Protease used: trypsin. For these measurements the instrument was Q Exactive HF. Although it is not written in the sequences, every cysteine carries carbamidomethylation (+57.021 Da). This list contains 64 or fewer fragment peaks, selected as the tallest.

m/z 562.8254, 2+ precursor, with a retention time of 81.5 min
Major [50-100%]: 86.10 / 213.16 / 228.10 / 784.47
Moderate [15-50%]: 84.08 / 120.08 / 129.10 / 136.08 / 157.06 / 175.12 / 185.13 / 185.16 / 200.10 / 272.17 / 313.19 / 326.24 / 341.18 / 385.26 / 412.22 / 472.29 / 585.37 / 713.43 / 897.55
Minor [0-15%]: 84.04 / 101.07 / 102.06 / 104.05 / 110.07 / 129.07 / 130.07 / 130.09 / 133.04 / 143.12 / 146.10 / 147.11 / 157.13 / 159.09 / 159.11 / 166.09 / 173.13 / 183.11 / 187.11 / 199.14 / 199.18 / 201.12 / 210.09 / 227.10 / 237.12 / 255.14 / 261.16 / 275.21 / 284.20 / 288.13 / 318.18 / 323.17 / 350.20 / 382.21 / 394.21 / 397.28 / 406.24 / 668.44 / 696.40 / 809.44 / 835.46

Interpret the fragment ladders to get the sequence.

Precursor: m/z 562.8254; charge: 2+; neutral mass: 1123.636 Da.

y ladder, read from the C-terminal end, beginning with water plus a proton (19.018):
y1 175.12: +156.10 = R
y2 272.17: +97.05 = P
y3 385.26: +113.09 = L/I
y4 472.29: +87.03 = S
y5 585.37: +113.08 = L/I
y6 713.43: +128.06 = Q
y7 784.47: +71.04 = A
y8 897.55: +113.08 = L/I
Taking the last y ion from MH+ leaves 227.09 = a gap that this step does not resolve

In the b series, reading runs from the N-terminus and begins at a proton (1.007):
b1 157.06: +156.05 = Q with the terminal +27.99
b2 228.10: +71.04 = A
b3 341.18: +113.08 = L/I
b4 412.22: +71.04 = A

[+27.9949]-QALAQISLPR is the matched peptide, and its calculated mass is 1123.635 Da. Caveat: nothing in these steps tells L from I.

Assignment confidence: high
Explained peaks: 84.04 -> immonium Q-NH3, 86.10 -> immonium L/I, 101.07 -> immonium Q, 129.07 -> a1, 157.06 -> b1, 157.13 -> AL-CO internal, 173.13 -> IS-CO internal, 175.12 -> y1, 183.11 -> IS-H2O internal, 185.13 -> AL internal, 200.10 -> a2, 201.12 -> IS internal, 210.09 -> b2-H2O, 228.10 -> b2, 255.14 -> y2-NH3, 272.17 -> y2, 313.19 -> a3, 323.17 -> b3-H2O, 341.18 -> b3, 385.26 -> y3, 394.21 -> b4-H2O, 412.22 -> b4, 472.29 -> y4, 585.37 -> y5, 713.43 -> y6, 784.47 -> y7, 835.46 -> b8-H2O, 897.55 -> y8